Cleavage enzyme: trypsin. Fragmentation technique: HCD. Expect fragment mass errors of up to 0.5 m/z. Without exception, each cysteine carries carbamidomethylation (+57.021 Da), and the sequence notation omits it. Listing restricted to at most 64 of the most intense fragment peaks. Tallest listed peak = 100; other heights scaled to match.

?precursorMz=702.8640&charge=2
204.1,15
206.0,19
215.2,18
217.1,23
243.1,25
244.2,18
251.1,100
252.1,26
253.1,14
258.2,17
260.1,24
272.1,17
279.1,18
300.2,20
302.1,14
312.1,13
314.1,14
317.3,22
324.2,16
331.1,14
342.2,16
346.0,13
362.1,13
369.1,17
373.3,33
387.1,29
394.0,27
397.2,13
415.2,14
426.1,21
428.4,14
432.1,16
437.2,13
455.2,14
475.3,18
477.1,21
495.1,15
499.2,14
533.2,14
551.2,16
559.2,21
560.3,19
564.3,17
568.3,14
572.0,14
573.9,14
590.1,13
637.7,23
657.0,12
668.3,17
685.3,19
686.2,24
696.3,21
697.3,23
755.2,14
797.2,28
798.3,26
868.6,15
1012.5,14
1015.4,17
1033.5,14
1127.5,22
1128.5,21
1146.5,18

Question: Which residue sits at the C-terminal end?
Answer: K, that is, lysine.

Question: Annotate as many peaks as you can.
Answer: {"260.1": "y(2) +LK", "373.3": "y(3) +L", "559.2": "y(5) +GE", "696.3": "y(6) +H", "797.2": "y(7) +T", "279.1": "b(2) +MF", "394.0": "b(3) +D", "495.1": "b(4) +T", "477.1": "b(4)-H2O", "590.1": "b(5)-H2O", "1127.5": "b(10)-H2O", "251.1": "a(2)"}

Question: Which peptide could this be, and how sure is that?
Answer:
1. MFDTLTHGELLK, probability 99%